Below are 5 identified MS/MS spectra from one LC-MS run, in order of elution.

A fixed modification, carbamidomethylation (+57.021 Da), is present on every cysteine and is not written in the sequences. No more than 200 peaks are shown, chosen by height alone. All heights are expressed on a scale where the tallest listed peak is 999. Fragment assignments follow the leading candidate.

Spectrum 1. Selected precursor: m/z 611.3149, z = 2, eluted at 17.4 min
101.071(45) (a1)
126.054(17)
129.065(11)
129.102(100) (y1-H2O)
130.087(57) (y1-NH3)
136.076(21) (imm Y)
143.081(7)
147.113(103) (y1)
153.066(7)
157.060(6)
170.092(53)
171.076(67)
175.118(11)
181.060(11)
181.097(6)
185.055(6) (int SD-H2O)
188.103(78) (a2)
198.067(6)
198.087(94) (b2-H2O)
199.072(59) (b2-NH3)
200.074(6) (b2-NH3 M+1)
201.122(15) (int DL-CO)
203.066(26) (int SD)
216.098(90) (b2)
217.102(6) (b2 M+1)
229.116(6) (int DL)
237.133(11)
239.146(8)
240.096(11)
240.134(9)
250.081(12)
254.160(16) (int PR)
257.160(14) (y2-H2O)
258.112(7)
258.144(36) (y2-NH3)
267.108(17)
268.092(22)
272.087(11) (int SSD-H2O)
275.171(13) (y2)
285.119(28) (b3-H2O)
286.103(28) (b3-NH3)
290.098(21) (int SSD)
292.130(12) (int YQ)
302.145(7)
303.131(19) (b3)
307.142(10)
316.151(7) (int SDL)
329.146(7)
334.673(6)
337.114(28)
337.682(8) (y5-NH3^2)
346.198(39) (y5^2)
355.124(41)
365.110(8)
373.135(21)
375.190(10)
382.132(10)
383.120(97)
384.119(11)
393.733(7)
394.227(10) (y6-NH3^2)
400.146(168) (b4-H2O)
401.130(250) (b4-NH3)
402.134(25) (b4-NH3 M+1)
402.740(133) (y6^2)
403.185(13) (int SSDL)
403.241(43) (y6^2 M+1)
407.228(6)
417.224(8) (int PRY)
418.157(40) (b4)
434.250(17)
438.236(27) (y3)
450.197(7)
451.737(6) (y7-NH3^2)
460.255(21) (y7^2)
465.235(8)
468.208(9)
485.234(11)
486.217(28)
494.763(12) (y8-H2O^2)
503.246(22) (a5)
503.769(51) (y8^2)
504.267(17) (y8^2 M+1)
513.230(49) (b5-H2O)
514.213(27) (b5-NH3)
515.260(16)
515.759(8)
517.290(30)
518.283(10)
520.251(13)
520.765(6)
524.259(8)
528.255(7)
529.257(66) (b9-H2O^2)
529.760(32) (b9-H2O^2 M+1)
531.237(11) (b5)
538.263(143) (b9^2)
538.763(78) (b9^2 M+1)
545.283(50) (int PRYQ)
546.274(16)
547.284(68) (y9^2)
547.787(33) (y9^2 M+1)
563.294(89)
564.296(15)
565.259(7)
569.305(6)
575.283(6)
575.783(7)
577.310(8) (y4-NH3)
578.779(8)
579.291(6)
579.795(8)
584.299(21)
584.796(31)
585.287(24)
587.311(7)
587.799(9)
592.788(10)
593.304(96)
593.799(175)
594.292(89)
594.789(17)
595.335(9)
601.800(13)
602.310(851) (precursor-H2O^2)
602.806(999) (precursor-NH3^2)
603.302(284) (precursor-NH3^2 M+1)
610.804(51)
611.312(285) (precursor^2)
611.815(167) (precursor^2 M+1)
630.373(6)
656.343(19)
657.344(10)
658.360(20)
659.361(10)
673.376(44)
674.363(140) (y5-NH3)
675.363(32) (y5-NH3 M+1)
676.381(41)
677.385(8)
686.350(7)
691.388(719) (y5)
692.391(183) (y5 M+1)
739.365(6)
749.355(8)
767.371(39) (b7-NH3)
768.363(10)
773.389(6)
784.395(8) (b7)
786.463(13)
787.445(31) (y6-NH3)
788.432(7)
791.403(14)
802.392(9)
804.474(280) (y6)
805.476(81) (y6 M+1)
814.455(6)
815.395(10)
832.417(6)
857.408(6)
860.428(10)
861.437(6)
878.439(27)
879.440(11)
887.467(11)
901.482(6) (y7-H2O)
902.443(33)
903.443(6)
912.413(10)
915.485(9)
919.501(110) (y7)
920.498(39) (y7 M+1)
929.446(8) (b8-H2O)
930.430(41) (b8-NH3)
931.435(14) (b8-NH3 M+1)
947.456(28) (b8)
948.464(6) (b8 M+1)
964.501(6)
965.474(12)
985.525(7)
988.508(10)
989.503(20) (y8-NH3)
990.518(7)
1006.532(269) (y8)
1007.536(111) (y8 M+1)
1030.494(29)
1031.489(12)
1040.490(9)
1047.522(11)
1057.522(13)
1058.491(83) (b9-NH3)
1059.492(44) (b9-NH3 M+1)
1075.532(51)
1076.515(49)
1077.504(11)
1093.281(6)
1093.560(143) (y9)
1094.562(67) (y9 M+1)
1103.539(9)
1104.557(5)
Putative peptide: QSSDLPRYQK - 0.99
Calculated monoisotopic mass: 1220.6149 Da
Cleavages seen: 8 of 9

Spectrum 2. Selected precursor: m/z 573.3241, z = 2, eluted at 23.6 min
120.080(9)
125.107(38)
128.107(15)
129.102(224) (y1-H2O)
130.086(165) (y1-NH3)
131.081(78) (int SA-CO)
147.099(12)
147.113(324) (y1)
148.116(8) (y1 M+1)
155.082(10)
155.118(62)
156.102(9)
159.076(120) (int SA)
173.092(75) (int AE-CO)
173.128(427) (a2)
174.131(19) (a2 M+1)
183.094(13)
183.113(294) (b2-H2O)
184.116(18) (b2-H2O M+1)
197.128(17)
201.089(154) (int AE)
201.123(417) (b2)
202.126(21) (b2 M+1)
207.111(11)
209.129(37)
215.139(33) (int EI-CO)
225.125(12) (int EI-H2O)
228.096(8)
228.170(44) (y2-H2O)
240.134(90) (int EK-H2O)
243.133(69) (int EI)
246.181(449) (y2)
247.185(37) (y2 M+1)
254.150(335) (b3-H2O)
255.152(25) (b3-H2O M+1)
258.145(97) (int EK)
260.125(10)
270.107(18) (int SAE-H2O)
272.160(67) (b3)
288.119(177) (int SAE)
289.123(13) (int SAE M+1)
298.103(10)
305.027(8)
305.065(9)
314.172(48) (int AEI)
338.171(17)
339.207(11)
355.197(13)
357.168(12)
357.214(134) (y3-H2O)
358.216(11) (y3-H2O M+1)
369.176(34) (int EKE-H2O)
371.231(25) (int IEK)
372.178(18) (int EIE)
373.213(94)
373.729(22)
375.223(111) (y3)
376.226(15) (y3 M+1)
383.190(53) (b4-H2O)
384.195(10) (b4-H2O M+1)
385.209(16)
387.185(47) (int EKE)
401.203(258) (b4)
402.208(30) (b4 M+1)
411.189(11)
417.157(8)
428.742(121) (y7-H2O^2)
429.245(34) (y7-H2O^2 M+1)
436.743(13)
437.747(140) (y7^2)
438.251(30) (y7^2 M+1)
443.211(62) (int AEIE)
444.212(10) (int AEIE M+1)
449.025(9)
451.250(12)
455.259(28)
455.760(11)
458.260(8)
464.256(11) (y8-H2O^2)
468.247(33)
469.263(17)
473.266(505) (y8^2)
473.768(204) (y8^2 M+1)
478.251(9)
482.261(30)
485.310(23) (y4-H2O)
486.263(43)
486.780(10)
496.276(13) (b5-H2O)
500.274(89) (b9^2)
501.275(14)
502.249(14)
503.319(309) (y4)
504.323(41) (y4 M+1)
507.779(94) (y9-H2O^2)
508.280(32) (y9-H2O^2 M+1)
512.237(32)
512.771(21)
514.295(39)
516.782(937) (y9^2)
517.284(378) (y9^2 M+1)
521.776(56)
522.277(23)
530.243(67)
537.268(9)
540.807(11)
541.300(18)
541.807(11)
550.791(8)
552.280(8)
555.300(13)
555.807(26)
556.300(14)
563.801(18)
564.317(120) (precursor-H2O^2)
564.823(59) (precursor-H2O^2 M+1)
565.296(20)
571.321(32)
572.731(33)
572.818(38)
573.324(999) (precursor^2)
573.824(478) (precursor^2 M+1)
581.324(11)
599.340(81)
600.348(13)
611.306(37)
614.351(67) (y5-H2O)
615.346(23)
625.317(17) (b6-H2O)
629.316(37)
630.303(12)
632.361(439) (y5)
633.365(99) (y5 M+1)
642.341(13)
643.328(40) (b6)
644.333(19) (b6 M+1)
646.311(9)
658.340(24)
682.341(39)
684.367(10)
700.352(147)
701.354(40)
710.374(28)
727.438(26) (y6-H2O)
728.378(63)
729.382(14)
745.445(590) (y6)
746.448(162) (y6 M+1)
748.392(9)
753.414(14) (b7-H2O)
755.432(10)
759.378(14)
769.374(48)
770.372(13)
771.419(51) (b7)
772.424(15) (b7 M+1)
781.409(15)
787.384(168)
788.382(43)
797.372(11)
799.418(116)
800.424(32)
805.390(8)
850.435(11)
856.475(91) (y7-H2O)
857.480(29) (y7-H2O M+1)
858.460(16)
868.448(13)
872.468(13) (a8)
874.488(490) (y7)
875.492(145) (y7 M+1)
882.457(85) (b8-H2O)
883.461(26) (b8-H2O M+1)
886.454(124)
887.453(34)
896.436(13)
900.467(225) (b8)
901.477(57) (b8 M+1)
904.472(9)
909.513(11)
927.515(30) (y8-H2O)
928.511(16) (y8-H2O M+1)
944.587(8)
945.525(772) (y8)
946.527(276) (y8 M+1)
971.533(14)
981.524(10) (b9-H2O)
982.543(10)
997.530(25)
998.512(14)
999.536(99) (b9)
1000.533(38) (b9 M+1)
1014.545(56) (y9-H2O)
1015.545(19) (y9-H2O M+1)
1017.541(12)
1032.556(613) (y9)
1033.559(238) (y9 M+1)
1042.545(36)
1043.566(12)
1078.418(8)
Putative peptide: LSAEIEKEVK - 0.99
Calculated monoisotopic mass: 1144.6340 Da
Cleavages seen: 9 of 9

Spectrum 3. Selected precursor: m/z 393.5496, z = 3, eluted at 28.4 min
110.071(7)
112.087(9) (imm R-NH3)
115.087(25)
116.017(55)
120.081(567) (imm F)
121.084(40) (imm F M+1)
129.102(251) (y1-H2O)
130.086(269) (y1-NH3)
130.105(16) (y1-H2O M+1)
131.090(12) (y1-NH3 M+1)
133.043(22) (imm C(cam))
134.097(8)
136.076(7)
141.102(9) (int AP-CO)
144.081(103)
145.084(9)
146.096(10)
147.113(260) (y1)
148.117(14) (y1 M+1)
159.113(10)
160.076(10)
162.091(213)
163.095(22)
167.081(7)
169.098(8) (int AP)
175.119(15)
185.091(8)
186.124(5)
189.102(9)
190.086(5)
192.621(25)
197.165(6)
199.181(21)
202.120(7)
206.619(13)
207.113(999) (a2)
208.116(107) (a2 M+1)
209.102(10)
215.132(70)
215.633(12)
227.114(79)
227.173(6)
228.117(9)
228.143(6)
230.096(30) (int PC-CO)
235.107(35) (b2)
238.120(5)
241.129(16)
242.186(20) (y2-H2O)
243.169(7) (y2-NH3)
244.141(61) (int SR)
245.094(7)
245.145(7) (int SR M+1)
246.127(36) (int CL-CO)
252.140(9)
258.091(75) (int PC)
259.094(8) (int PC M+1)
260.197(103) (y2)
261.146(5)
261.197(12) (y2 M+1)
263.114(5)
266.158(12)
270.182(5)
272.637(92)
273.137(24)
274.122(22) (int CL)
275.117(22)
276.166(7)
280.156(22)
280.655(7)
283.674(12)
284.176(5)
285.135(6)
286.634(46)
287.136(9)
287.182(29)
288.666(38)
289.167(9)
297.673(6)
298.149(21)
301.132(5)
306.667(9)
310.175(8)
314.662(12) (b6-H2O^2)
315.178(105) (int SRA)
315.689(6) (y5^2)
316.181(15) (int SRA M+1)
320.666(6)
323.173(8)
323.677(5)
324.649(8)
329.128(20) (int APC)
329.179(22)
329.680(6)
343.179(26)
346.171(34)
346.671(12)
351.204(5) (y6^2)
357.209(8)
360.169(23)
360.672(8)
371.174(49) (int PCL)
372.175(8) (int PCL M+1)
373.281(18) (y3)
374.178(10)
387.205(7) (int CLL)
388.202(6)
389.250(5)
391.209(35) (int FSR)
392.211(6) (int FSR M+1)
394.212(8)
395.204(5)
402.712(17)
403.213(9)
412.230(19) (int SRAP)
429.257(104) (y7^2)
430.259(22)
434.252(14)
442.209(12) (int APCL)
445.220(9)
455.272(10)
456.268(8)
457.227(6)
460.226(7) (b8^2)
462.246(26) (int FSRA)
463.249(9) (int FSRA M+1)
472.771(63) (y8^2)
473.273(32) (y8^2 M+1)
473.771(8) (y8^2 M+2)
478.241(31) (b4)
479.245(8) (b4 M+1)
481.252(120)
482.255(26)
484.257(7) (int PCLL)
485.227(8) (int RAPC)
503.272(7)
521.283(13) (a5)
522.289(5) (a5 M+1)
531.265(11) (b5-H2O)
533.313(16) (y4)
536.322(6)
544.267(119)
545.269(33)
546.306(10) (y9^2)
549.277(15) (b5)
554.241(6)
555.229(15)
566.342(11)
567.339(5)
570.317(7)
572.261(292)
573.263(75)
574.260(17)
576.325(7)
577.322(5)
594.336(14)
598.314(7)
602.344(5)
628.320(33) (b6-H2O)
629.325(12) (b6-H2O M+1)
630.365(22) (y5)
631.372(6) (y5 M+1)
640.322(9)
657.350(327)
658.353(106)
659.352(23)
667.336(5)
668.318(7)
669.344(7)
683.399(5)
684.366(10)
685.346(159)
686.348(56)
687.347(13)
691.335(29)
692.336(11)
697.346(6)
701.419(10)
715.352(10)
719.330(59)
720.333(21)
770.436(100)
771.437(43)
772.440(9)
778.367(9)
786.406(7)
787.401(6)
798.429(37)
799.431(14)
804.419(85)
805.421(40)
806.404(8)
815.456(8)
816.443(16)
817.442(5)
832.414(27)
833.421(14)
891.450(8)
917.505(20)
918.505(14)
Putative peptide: SFSRAPCLLK - 0.99
Calculated monoisotopic mass: 1177.6278 Da
Cleavages seen: 9 of 9

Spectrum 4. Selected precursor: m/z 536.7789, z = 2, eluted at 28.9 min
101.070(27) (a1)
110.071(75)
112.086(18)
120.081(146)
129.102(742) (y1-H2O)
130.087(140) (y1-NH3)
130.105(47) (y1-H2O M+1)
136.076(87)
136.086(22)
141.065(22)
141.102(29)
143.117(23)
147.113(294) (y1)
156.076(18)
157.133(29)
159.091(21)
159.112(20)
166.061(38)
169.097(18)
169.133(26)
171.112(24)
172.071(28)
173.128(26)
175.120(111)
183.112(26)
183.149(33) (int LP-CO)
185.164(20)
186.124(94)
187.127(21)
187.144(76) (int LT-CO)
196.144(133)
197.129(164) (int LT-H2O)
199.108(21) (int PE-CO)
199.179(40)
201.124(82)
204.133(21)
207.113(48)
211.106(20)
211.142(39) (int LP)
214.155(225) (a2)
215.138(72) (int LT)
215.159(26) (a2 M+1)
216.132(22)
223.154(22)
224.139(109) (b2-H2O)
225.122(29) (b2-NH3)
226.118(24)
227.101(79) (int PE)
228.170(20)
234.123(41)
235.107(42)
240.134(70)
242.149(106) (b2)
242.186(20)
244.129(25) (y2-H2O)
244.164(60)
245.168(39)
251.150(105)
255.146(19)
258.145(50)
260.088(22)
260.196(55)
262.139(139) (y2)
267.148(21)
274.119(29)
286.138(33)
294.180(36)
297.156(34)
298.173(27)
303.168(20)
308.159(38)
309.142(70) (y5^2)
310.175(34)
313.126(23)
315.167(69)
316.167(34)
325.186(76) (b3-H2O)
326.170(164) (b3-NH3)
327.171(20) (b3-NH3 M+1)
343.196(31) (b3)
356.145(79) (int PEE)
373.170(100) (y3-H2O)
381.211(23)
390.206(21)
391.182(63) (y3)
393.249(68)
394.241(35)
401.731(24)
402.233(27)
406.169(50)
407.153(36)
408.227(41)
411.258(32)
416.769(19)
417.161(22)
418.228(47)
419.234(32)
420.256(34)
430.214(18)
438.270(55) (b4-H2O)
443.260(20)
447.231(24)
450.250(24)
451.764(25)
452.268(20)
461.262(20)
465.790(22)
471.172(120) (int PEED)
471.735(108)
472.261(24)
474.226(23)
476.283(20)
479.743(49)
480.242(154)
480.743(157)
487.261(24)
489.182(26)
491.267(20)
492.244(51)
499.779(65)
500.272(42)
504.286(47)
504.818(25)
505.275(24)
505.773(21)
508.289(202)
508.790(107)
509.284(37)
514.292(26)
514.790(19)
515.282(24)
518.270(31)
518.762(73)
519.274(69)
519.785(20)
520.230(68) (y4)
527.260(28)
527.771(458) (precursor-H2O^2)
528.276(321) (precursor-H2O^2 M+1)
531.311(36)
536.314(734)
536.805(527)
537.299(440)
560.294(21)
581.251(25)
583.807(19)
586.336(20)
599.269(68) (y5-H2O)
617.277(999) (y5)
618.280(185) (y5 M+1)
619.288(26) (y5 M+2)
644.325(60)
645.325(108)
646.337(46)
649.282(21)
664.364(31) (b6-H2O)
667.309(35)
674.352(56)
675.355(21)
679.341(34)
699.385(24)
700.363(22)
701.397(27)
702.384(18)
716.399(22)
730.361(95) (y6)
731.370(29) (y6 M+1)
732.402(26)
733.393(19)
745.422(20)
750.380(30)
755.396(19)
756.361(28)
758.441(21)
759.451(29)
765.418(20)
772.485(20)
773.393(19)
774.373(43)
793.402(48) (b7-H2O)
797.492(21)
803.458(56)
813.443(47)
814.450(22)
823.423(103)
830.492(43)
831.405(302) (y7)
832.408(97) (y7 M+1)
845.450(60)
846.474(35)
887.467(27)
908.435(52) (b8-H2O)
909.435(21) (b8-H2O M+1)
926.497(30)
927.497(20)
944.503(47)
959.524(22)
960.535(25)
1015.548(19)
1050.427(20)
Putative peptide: QLTLPEEDK - 0.99
Calculated monoisotopic mass: 1071.5448 Da
Cleavages seen: 7 of 8

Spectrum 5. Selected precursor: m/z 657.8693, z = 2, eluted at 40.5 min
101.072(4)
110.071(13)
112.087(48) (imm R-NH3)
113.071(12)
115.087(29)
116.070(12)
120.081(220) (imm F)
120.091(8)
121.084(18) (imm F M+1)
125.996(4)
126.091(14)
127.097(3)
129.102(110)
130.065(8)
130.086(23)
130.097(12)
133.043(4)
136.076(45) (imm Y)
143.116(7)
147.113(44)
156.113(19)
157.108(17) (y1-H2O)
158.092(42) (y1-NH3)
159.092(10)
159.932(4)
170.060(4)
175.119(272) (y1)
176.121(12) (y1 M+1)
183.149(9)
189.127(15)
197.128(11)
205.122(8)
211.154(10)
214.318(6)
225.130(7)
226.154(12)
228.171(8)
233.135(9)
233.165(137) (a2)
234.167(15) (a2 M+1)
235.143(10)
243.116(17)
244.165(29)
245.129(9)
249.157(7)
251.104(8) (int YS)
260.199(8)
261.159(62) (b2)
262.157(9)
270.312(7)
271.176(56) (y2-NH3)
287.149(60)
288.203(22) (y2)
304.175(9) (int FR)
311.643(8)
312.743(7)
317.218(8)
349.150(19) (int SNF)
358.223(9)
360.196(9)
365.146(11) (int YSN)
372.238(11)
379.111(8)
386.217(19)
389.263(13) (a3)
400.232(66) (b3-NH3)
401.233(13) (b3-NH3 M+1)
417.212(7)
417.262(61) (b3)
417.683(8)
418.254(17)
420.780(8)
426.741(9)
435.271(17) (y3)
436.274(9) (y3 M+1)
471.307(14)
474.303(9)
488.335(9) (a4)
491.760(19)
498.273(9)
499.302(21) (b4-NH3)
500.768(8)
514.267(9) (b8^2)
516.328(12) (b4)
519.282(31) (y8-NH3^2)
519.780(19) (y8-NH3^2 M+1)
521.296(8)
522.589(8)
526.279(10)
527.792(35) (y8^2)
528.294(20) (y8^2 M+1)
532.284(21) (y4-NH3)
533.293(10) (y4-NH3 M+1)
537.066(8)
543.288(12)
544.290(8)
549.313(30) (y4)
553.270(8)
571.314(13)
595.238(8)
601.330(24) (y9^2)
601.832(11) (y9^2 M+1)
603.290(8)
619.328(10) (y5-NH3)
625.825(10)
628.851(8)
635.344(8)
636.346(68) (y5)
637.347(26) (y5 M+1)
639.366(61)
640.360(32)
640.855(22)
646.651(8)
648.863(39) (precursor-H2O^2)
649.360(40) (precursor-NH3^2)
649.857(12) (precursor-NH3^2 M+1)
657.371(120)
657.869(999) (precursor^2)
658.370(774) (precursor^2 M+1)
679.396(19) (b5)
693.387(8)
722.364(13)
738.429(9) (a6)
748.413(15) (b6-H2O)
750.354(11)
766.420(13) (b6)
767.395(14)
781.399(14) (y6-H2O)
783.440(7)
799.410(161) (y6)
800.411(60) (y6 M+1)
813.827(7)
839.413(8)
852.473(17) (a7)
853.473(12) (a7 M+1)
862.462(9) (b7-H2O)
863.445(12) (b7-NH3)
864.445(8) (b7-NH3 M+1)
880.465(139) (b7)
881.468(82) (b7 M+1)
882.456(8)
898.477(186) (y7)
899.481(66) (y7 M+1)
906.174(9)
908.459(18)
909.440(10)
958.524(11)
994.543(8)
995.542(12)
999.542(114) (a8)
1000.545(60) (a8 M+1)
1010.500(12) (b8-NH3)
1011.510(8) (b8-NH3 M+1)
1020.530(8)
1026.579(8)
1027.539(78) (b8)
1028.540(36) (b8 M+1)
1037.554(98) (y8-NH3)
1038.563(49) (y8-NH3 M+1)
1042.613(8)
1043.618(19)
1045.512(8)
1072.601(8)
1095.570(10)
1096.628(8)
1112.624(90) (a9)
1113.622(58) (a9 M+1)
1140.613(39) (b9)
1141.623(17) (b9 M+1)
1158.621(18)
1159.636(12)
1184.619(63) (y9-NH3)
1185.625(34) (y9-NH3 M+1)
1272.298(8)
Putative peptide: LFRVYSNFLR - 0.99
Calculated monoisotopic mass: 1313.7244 Da
Cleavages seen: 9 of 9

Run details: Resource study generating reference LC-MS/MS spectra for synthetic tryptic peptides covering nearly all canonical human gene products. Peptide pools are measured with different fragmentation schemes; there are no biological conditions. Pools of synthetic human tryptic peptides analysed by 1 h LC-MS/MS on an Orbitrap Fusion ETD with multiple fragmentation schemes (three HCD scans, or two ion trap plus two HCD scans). Sample details: run type: standard. The fragmentation method was HCD. The peptides are synthetic standards.